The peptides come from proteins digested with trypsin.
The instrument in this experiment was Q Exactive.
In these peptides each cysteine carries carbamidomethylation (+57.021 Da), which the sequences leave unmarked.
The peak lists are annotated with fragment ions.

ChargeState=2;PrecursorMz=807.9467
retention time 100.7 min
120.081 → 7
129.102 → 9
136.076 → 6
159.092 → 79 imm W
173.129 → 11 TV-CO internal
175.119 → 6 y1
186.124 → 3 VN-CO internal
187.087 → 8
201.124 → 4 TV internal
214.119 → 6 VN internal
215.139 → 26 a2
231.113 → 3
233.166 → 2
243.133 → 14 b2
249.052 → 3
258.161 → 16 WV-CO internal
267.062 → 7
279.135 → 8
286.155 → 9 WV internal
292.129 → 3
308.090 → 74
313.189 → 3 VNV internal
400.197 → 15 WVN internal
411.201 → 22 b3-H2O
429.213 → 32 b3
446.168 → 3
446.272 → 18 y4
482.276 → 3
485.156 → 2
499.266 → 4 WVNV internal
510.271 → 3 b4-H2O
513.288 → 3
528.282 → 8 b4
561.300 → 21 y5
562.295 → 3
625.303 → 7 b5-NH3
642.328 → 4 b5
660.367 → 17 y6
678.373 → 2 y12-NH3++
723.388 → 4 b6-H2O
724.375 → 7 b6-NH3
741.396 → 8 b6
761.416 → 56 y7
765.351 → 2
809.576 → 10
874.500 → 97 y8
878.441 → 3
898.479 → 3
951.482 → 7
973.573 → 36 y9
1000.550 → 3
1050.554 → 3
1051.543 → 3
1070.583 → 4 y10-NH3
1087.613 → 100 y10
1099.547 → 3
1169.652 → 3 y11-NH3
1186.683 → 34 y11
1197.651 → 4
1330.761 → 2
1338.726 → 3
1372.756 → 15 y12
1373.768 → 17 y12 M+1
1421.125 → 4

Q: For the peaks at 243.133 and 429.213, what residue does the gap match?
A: The spacing comes out at 186.080. That corresponds to tryptophan (W), residue mass 186.079.

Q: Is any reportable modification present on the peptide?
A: Modifications to report: none.

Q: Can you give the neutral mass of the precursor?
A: Mass (neutral) 1613.879 Da, computed as (m/z − 1.00728) × 2.

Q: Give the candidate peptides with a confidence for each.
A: EIWVNVLTVDSIAR - 0.99

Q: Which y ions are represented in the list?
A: y1, y4, y5, y6, y7, y8, y9, y10, y11 and y12.

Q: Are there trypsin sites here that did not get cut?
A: There are none.